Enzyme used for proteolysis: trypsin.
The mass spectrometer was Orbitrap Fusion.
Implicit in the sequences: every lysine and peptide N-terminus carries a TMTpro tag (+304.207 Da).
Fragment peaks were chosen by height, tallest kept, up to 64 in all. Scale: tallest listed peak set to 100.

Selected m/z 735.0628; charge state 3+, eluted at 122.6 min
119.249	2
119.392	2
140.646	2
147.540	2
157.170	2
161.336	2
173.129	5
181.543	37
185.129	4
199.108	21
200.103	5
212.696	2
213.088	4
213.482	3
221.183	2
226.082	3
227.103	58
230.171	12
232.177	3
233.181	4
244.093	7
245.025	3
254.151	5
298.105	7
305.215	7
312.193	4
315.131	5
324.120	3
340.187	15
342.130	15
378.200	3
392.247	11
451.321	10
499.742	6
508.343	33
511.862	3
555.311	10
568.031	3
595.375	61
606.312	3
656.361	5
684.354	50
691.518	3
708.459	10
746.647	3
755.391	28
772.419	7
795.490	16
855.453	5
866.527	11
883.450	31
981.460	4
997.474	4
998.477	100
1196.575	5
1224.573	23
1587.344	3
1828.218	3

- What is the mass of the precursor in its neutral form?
  A neutral mass of 2202.167 Da follows from (m/z − 1.00728) × 3.

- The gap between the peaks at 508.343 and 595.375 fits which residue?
  The step is 87.032; serine (S) has residue mass 87.032 and matches it.

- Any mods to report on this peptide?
  No, nothing to report.

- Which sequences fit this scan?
  SYEAQDPEIASLSGK - 99%

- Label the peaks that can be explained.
  int IA = 185.129; int PE-CO = 199.108; int AQ = 200.103; int DP = 213.088; int PE = 227.103; int QD = 244.093; tag ion = 305.215; int AQD = 315.131; int DPE-H2O = 324.120; int PEI = 340.187; int DPE = 342.130; b1 = 392.247; y1 = 451.321; y2 = 508.343; b2 = 555.311; y3 = 595.375; a3 = 656.361; b3 = 684.354; y4 = 708.459; b4 = 755.391; y5 = 795.490; a5 = 855.453; y6 = 866.527; b5 = 883.450; b6-NH3 = 981.460; b6 = 998.477; a8 = 1196.575; b8 = 1224.573

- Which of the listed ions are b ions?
  b1, b2, b3, b4, b5, b6 and b8.

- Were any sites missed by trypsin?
  Zero missed sites.

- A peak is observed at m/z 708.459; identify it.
  The identity of the m/z 708.459 peak is y4: the last 4 residues (LSGK), charge 1+.

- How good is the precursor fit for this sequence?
  Error 0.0 ppm vs. calculated m/z 735.0628.